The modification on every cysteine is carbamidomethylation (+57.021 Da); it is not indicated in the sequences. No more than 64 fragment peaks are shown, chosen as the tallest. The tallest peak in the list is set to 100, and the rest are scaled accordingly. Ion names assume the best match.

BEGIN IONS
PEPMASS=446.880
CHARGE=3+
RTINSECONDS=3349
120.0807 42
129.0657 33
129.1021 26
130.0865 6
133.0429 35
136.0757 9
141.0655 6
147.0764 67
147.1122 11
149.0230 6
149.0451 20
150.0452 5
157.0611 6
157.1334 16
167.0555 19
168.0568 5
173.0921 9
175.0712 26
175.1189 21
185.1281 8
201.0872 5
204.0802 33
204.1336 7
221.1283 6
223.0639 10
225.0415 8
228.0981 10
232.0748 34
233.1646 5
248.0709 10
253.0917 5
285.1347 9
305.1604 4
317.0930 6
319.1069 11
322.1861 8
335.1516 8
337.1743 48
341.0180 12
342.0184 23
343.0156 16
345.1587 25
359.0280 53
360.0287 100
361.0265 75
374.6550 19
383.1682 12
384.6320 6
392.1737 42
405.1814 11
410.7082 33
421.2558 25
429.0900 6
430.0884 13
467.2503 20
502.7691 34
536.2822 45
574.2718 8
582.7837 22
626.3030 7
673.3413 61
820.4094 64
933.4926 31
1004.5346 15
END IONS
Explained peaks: y1 +R = 175.1189, y2 +F = 322.1861, y3 +V = 421.2558, y4 +D = 536.2822, y5 +H = 673.3413, y5(2+) = 337.1743, y6 +F = 820.4094, y6(2+) = 410.7082, y7 +L = 933.4926, y7(2+) = 467.2503, y8 +A = 1004.5346, y8(2+) = 502.7691, y9(2+) +C = 582.7837, y10(2+) +S = 626.3030, b2 +SS = 175.0712, y2-NH3 = 305.1604, y9-NH3(2+) = 574.2718, b2-H2O = 157.0611, b3-H2O = 317.0930, a2 = 147.0764, int(AL-CO) = 157.1334, int(AL) = 185.1281, int(CA-CO) = 204.0802, int(CA) = 232.0748, int(SC) = 248.0709, int(HD) = 253.0917, int(FH) = 285.1347, int(SCA) = 319.1069, int(CAL) = 345.1587, imm. F = 120.0807, imm. C(cam) = 133.0429
Peptide: SSCALFHDVFR
Match confidence: 0.99
PTMs: only the fixed ones
Elemental formula: C59H87N17O17S
Calculated mass: 1337.6187 Da
Cleavages seen: 10 of 10
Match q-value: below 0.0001
Protein: Multiple inositol polyphosphate phosphatase 1 (minpp1a, A0A8P4GIA8)
Position in protein: 315-325
Protein's organism: Dicentrarchus labrax
Observed mass: 1337.618 Da
Stretches of unproven order: none

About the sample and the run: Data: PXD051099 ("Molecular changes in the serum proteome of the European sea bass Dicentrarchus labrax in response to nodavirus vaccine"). The sample under study is from Dicentrarchus labrax. The sample: material: blood serum. Protease used: trypsin. The instrument used was Orbitrap Exploris 480.